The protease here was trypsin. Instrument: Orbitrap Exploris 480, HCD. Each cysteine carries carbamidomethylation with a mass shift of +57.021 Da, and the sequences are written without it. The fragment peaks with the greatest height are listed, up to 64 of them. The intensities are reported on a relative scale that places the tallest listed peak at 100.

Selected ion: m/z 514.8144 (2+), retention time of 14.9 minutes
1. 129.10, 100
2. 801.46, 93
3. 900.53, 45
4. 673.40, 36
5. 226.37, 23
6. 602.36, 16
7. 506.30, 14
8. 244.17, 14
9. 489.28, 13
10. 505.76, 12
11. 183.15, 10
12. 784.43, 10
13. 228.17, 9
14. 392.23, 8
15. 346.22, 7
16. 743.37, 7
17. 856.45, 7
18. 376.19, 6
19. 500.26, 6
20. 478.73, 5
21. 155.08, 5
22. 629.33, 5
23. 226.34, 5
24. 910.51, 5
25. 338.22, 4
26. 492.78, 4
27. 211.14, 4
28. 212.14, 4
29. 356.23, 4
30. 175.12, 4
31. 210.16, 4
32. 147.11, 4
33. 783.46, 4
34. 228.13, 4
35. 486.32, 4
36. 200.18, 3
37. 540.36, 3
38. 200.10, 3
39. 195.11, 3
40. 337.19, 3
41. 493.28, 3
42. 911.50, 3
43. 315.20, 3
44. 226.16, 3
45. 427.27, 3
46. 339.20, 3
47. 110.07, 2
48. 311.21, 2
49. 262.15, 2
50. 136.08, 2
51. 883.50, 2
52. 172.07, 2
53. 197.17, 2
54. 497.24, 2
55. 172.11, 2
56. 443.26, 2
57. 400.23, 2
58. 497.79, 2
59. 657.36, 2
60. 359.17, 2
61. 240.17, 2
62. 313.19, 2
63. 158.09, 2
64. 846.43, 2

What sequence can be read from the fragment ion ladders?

The 2+ precursor at m/z 514.8144 corresponds to a neutral mass of 1027.614 Da.

With water plus a proton (19.018) as the starting point, the y ladder from the C-terminus reads:
y1 175.12: +156.10 = R
y2 262.15: +87.03 = S
y3 376.19: +114.04 = N
y4 489.28: +113.09 = L/I
y5 602.36: +113.08 = L/I
y6 673.40: +71.04 = A
y7 801.46: +128.06 = Q
y8 900.53: +99.07 = V
Gap from the last y ion to MH+: 128.09 = K

b ions read from the N-terminal end; the starting point is a proton (1.007):
b2 228.17: +227.16 = a gap consistent with K + V
b3 356.23: +128.06 = Q
b4 427.27: +71.04 = A
b5 540.36: +113.09 = L/I

The peptide comes out as KVQALLNSR, calculated mass 1027.614 Da. Note that the steps do not separate L from I.

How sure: almost certain
Fragment annotation: {"175.12": "y1", "262.15": "y2", "376.19": "y3", "489.28": "y4", "602.36": "y5", "673.40": "y6", "801.46": "y7", "900.53": "y8", "228.17": "b2", "356.23": "b3", "427.27": "b4", "540.36": "b5", "158.09": "y1-NH3", "359.17": "y3-NH3", "783.46": "y7-H2O", "784.43": "y7-NH3", "392.23": "y7-H2O++", "883.50": "y8-NH3", "210.16": "b2-H2O", "211.14": "b2-NH3", "338.22": "b3-H2O", "339.20": "b3-NH3", "200.18": "a2", "506.30": "parent-NH3++", "172.11": "int. QA-CO", "200.10": "int. QA", "228.13": "int. VQ", "313.19": "int. QAL"}